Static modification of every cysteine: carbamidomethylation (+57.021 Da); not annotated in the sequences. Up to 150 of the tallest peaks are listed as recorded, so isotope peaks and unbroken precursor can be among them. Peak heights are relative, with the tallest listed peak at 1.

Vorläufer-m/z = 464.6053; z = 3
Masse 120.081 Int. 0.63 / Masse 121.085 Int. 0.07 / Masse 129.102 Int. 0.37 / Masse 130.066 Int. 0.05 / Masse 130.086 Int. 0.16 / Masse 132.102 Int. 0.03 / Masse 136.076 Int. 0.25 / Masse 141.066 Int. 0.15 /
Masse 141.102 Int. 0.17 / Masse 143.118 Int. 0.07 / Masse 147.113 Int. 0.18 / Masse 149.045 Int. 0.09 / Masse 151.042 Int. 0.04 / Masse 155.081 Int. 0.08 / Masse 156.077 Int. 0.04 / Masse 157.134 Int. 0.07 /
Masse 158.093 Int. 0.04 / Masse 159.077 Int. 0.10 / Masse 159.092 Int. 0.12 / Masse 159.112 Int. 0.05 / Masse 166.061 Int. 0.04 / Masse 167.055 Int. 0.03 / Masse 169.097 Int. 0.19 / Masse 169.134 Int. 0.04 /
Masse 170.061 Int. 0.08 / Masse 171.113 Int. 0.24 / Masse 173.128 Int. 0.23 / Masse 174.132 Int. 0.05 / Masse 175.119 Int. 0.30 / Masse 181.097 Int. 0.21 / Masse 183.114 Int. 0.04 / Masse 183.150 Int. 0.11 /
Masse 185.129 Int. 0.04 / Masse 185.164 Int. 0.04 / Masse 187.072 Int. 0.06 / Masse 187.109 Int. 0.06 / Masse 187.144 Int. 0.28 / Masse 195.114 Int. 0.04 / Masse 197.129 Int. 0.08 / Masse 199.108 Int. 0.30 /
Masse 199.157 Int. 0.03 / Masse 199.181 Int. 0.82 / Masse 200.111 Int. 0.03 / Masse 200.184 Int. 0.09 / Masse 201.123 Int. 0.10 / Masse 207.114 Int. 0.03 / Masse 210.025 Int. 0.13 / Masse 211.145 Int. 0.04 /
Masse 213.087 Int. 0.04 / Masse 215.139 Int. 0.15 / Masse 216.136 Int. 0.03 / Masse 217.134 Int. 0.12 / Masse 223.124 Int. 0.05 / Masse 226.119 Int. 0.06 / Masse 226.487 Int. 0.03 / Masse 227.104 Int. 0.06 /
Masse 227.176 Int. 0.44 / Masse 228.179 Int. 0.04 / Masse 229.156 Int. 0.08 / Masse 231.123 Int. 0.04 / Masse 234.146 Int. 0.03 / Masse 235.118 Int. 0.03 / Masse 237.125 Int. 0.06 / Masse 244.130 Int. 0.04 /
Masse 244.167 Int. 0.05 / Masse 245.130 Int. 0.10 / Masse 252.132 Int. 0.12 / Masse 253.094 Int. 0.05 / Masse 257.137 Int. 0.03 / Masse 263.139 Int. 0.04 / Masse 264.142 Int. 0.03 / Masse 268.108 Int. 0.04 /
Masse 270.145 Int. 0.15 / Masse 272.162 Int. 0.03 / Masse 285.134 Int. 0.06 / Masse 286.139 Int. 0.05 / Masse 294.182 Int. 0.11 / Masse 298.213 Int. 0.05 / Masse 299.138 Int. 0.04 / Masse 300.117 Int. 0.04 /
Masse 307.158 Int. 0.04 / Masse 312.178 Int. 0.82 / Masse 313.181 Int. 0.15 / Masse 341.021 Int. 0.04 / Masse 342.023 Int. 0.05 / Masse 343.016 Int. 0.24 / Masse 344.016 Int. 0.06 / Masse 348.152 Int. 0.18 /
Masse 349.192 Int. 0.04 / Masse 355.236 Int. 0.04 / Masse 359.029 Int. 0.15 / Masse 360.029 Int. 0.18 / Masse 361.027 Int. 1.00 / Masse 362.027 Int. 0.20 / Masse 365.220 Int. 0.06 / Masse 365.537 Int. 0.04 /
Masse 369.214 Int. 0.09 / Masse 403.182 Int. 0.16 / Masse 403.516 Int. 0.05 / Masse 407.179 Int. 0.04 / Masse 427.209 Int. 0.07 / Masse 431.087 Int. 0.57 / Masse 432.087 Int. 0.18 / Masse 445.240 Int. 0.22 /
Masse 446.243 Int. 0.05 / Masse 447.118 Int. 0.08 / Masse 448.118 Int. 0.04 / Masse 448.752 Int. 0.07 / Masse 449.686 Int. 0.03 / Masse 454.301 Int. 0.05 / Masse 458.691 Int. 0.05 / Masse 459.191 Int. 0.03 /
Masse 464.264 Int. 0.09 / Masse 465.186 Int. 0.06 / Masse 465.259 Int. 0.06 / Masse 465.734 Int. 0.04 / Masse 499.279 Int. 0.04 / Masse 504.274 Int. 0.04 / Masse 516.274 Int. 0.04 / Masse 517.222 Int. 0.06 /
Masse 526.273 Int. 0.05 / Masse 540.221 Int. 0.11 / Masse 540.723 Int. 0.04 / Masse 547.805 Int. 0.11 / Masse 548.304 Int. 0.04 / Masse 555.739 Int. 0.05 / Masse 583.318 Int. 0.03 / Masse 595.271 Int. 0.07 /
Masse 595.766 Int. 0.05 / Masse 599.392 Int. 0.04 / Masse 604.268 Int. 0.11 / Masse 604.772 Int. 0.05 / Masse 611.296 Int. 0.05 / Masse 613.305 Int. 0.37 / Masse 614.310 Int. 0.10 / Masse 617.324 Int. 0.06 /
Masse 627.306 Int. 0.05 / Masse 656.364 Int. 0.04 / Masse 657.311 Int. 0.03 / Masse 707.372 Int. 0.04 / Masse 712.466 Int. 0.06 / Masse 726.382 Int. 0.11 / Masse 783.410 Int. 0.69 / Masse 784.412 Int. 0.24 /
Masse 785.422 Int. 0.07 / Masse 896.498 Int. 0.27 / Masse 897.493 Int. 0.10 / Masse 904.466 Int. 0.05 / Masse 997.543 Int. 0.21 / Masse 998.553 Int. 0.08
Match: LLAPTIGISVDHR
Confidence in the match: 99%
Modified residues: none; Precursor mass error: +0.6 ppm; Intensity explained: 32%; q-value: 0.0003; Order taken from the database: G7-I8
Interpreted peaks: 175.119: y1, 312.178: y2, 427.209: y3, 526.273: y4, 613.305: y5, 307.158: y5²⁺, 783.410: y7, 896.498: y8, 448.752: y8²⁺, 997.543: y9, 499.279: y9²⁺, 547.805: y10²⁺, 365.537: y10³⁺, 583.318: y11²⁺, 227.176: b2, 298.213: b3, 158.093: y1-NH3, 199.181: a2, 252.132: APT-H2O internal, 270.145: APT internal, 272.162: TIG internal, 369.214: PTIG internal, 200.184: a2+i, 228.179: b2+i, 313.181: y2+i, 548.304: y10²⁺+i, 614.310: y5+i, 784.412: y7+i, 785.422: y7+2i, 998.553: y9+i

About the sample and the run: Material from Sporothrix sp. was analysed. EVs lyophilized, bead-lysed in 8 M urea, reduced (DTT), alkylated (iodoacetamide), trypsin-digested, stage-tip desalted; nanoLC C18 90-min gradient on Orbitrap Exploris 480, DDA with HCD. The protease here was trypsin. Instrument and fragmentation method: Orbitrap Exploris 480, HCD.